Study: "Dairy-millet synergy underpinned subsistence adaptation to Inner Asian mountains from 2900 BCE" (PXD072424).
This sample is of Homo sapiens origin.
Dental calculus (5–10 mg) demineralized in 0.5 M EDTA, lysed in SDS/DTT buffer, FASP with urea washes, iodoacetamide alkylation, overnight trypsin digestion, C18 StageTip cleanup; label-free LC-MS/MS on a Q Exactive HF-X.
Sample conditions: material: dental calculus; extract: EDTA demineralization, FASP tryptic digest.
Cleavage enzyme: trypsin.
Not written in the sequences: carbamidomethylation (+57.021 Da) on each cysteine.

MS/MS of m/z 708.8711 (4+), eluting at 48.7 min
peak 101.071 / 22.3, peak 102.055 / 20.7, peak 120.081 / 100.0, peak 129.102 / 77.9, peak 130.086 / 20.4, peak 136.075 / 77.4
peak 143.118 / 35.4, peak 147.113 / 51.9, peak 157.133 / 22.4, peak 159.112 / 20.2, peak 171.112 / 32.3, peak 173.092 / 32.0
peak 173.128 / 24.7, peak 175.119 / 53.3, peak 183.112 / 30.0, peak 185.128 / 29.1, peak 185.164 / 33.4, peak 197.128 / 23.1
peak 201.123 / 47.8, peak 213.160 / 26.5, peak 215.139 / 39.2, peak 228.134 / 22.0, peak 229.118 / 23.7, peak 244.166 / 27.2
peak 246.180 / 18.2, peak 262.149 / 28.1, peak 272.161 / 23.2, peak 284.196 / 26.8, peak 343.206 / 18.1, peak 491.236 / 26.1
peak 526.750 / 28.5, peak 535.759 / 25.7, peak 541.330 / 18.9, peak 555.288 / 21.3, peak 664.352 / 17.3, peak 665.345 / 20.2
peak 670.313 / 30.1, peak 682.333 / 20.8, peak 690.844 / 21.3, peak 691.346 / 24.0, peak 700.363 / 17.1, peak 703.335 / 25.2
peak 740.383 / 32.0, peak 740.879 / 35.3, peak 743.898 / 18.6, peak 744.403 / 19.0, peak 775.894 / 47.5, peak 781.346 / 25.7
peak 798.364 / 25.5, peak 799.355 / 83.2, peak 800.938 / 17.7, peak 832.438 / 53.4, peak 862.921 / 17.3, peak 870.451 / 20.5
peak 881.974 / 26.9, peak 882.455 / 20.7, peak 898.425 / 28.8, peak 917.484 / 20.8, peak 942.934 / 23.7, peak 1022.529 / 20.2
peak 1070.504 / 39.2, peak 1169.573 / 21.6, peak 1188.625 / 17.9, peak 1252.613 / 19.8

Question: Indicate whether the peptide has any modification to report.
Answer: Yes, this peptide has deamidation on N5 and oxidation on M22.

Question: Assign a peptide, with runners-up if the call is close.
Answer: SVRPN(+0.98)DEVTAVLAVQTELKECM(+15.99)VVK 0.98

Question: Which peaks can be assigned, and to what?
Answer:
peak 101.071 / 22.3 [imm. Q], peak 102.055 / 20.7 [imm. E], peak 120.081 / 100.0 [?], peak 129.102 / 77.9 [y1-H2O], peak 130.086 / 20.4 [y1-NH3], peak 136.075 / 77.4 [?]
peak 143.118 / 35.4 [?], peak 147.113 / 51.9 [y1], peak 157.133 / 22.4 [?], peak 159.112 / 20.2 [a2], peak 171.112 / 32.3 [?], peak 173.092 / 32.0 [?]
peak 173.128 / 24.7 [y3(2+)], peak 175.119 / 53.3 [?], peak 183.112 / 30.0 [?], peak 185.128 / 29.1 [?], peak 185.164 / 33.4 [?], peak 197.128 / 23.1 [?]
peak 201.123 / 47.8 [?], peak 213.160 / 26.5 [?], peak 215.139 / 39.2 [?], peak 228.134 / 22.0 [?], peak 229.118 / 23.7 [?], peak 244.166 / 27.2 [?]
peak 246.180 / 18.2 [y2], peak 262.149 / 28.1 [?], peak 272.161 / 23.2 [internal VTA], peak 284.196 / 26.8 [internal AVL], peak 343.206 / 18.1 [b3], peak 491.236 / 26.1 [b9-H2O(2+)]
peak 526.750 / 28.5 [b10-H2O(2+)], peak 535.759 / 25.7 [b10(2+)], peak 541.330 / 18.9 [?], peak 555.288 / 21.3 [b5], peak 664.352 / 17.3 [?], peak 665.345 / 20.2 [?]
peak 670.313 / 30.1 [b6], peak 682.333 / 20.8 [y11-NH3(2+)], peak 690.844 / 21.3 [y11(2+)], peak 691.346 / 24.0 [y11(2+) 13C], peak 700.363 / 17.1 [?], peak 703.335 / 25.2 [?]
peak 740.383 / 32.0 [y12(2+)], peak 740.879 / 35.3 [y12(2+) 13C], peak 743.898 / 18.6 [y13-CH4SO(2+)], peak 744.403 / 19.0 [y13-CH4SO(2+) 13C], peak 775.894 / 47.5 [y13(2+)], peak 781.346 / 25.7 [y6]
peak 798.364 / 25.5 [?], peak 799.355 / 83.2 [b7], peak 800.938 / 17.7 [?], peak 832.438 / 53.4 [y14(2+)], peak 862.921 / 17.3 [?], peak 870.451 / 20.5 [?]
peak 881.974 / 26.9 [y15(2+)], peak 882.455 / 20.7 [?], peak 898.425 / 28.8 [b8], peak 917.484 / 20.8 [y16(2+)], peak 942.934 / 23.7 [?], peak 1022.529 / 20.2 [y8]
peak 1070.504 / 39.2 [b10], peak 1169.573 / 21.6 [b11], peak 1188.625 / 17.9 [y10-CH4SO], peak 1252.613 / 19.8 [y10]

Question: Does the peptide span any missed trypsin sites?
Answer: Uncut after K19; total 1.

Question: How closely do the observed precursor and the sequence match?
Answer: The expected m/z is 708.8675, making the error +5.1 ppm.